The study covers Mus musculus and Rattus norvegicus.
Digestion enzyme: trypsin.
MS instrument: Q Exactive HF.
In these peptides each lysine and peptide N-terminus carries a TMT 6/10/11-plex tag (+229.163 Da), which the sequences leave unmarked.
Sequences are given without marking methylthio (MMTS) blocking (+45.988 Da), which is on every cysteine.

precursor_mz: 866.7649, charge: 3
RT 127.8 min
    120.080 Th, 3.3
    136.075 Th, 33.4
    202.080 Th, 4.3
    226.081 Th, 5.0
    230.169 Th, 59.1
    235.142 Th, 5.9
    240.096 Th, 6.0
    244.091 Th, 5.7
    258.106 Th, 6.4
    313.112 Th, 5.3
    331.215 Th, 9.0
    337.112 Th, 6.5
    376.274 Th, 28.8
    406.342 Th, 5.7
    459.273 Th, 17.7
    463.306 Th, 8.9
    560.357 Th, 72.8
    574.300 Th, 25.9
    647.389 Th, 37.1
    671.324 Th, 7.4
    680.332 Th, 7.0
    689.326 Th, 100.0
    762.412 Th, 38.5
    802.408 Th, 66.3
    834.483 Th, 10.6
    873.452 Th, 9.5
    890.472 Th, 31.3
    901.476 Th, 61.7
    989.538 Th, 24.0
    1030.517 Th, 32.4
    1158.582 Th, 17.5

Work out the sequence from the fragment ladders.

For the precursor at m/z 866.7649 in charge state 3+, the neutral mass is 2597.273 Da.

Here is the y series, read from the C-terminus and starting from water plus a proton (19.018):
y1 376.274: +357.256 = K(+229.16)
y2 463.306: +87.032 = S
y3 560.357: +97.051 = P
y4 647.389: +87.032 = S
y5 762.412: +115.023 = D
y6 890.472: +128.060 = Q
y7 989.538: +99.066 = V
From the last y ion to the whole peptide (MH+): 1608.74 = an unresolved gap

For the b series, read from the N-terminus and start from a proton (1.007):
b1 331.215: +330.208 = T with the terminal +229.16
b2 459.273: +128.058 = Q
b3 574.300: +115.027 = D
b4 689.326: +115.026 = D
b5 802.408: +113.082 = L/I
b6 901.476: +99.068 = V
b7 1030.517: +129.041 = E
b8 1158.582: +128.065 = Q

Joining the ladders at b 1158.582 and y 989.538: 451.17 = an unresolved gap

These singly charged ions give only part of the sequence: TQDDLVEQ[451.17]VQDSPSK. Leu and Ile weigh the same, so both are written L.

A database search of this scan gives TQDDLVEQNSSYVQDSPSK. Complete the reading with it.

451.17 = NSSY (calculated 451.170)
Its calculated mass is 2597.286 Da, and the precursor gives 2597.273.

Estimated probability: 0.99
Identified fragments:
* 689.326 = b4+
* 560.357 = y3+
* 802.408 = b5+
* 901.476 = b6+
* 230.169 = cleaved tag
* 762.412 = y5+
* 647.389 = y4+
* 136.075 = imm. Y
* 1030.517 = b7+
* 890.472 = y6+
* 376.274 = y1+
* 574.300 = b3+
* 989.538 = y7+
* 459.273 = b2+
* 1158.582 = b8+
* 873.452 = y6-NH3+
* 331.215 = b1+
* 463.306 = y2+
* 258.106 = internal EQ
* 240.096 = internal EQ-H2O
* 244.091 = internal QD
* 202.080 = internal NS